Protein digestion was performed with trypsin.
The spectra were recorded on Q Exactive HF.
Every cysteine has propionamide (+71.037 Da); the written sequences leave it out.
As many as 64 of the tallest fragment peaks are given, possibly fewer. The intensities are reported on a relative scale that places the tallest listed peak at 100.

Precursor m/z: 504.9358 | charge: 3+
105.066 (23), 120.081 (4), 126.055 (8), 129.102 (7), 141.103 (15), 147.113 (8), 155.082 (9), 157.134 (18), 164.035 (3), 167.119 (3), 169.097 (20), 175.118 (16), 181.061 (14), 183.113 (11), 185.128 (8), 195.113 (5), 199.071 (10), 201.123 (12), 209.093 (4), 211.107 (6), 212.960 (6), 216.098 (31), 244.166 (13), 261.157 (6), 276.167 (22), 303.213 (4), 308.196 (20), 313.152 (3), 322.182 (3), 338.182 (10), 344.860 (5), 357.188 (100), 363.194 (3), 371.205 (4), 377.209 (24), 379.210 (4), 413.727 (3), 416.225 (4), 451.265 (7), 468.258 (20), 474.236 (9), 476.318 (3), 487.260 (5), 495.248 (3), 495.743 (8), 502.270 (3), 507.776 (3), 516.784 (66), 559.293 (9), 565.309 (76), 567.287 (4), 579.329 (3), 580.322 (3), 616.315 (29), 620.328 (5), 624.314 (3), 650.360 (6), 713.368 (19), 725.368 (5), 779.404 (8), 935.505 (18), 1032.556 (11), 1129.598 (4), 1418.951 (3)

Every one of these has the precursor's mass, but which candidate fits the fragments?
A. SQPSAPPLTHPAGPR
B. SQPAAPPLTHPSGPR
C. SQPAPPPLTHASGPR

C
Counting the matched b and y ions gives 3 for A, 6 for B and 14 for C.

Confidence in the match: confident
Marked peaks: 175.118 -> y1 +R; 416.225 -> y4 +SGP; 487.260 -> y5 +A; 624.314 -> y6 +H; 725.368 -> y7 +T; 363.194 -> y7++; 935.505 -> y9 +PL; 468.258 -> y9++; 1032.556 -> y10 +P; 516.784 -> y10++; 1129.598 -> y11 +P; 565.309 -> y11++; 216.098 -> b2 +SQ; 313.152 -> b3 +P; 507.776 -> y10-H2O++; 199.071 -> b2-NH3; 308.196 -> PPL internal